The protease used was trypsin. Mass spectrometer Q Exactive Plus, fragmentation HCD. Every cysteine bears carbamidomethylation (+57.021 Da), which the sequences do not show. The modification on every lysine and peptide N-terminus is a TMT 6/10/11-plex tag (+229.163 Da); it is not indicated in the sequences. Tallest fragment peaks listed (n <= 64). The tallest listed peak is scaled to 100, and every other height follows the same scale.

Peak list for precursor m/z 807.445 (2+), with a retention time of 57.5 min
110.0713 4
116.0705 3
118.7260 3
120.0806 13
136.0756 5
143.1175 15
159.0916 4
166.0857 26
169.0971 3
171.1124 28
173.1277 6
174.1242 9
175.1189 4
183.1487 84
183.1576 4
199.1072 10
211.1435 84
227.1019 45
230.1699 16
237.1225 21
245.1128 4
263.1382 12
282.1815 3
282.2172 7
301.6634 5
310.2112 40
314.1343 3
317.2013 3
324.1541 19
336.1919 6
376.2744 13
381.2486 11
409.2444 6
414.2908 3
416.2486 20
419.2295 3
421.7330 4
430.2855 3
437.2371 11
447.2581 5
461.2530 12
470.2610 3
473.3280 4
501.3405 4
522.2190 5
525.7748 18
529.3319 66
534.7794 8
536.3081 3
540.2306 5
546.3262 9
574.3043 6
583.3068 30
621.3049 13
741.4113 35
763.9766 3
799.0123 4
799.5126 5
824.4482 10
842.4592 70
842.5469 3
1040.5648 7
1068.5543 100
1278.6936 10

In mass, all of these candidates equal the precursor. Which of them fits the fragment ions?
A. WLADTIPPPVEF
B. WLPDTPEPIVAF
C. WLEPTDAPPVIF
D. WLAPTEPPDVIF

Chosen: B (WLPDTPEPIVAF). Count of matched b and y ions: 3 for A, 10 for B, 3 for C and 3 for D.

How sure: 99%
Matched peaks: F immonium (120.0806) | W immonium (159.0916) | y1 (166.0857) | tag ion (230.1699) | y2 (237.1225) | internal PIV (310.2112) | internal PDT (314.1343) | internal PEP (324.1541) | y3 (336.1919) | internal PIVA (381.2486) | b1 (416.2486) | internal PEPI (437.2371) | a2 (501.3405) | b2 (529.3319) | internal PEPIV (536.3081) | internal PDTPE (540.2306) | y5 (546.3262) | b4 (741.4113) | b5-H2O (824.4482) | b5 (842.4592) | a7 (1040.5648) | b7 (1068.5543) | b9 (1278.6936)